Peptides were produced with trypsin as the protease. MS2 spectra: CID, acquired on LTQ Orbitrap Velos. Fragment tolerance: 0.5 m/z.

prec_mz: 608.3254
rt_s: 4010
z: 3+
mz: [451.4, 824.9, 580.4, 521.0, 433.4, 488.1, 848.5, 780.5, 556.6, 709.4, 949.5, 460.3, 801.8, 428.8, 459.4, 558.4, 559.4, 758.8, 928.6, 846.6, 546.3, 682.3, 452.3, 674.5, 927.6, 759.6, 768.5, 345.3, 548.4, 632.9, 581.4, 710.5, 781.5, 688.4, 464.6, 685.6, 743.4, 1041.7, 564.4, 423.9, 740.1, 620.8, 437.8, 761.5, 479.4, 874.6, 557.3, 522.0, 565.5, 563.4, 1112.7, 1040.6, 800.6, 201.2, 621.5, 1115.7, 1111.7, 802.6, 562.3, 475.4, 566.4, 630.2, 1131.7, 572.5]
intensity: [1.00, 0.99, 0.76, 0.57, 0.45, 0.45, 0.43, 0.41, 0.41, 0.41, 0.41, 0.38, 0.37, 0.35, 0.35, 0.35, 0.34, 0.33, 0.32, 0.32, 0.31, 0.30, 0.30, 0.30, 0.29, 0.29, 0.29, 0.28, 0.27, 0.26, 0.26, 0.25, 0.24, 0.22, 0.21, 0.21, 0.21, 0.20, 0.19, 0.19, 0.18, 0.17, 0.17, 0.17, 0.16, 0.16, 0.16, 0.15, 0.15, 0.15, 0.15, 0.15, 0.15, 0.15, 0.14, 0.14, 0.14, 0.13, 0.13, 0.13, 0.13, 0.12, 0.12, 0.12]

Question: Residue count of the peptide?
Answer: Number of residues: 13.

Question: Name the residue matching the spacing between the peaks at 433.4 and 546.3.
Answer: The gap amounts to 112.9; the matching residue is leucine or isoleucine (L/I) at residue mass 113.1.

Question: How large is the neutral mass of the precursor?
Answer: 1821.954 Da, obtained as 3 × (m/z − 1.00728).

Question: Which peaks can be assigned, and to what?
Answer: 824.9 is b12++, 433.4 is b1+, 488.1 is b6++, 848.5 is y7+, 949.5 is y8+, 460.3 is y4+, 546.3 is b2+, 682.3 is b9++, 674.5 is b3+, 768.5 is b11++, 345.3 is y3+, 632.9 is b8++, 688.4 is y6+, 743.4 is b4-H2O+, 740.1 is b10++, 761.5 is b4+, 479.4 is b6-H2O++, 874.6 is b5+, 475.4 is y8++

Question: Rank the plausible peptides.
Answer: {"(itraq8)-QIQSLTC(cam)EVDGLR": "99%"}

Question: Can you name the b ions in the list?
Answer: b1, b2, b3, b4, b5, b6, b8, b9, b10, b11 and b12.